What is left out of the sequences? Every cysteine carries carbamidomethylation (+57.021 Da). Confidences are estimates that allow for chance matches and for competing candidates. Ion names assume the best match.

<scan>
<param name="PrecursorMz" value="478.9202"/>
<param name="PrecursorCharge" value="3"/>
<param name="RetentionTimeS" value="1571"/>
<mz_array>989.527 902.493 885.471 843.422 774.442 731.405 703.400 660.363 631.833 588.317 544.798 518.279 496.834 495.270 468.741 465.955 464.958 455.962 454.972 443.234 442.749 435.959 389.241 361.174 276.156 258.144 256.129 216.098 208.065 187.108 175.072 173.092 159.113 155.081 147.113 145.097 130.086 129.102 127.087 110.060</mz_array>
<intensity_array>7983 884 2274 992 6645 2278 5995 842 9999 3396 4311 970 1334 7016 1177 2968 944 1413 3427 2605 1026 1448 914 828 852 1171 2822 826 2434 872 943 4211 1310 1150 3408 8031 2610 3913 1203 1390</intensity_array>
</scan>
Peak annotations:
147.113,y1 +K
276.156,y2 +E
389.241,y3 +L
518.279,y4 +E
703.400,y6 +GK
774.442,y7 +A
902.493,y8 +Q
989.527,y9 +S
495.270,y9^2+
544.798,y10^2+ +V
588.317,y11^2+ +S
631.833,y12^2+ +S
173.092,b2 +AT
129.102,y1-18
130.086,y1-17
258.144,y2-18
885.471,y8-17
442.749,y8-18^2+
443.234,y8-17^2+
155.081,b2-18
145.097,a2
159.113,int(SV-28)
175.072,int(SS)
187.108,int(SV)
216.098,int(SQ)
361.174,int(SSVS)
Best candidate: ATSSVSQAGKELEK
ID confidence: very high
Other possibilities: nothing close
PTMs: none | Calculated monoisotopic mass: 1433.7362 Da | Intensity explained: 77% | Organism: Homo sapiens | Measured neutral mass: 1433.739 Da

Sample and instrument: The sample analysed here came from Homo sapiens. The digesting enzyme was trypsin. Spectra were acquired by HCD fragmentation.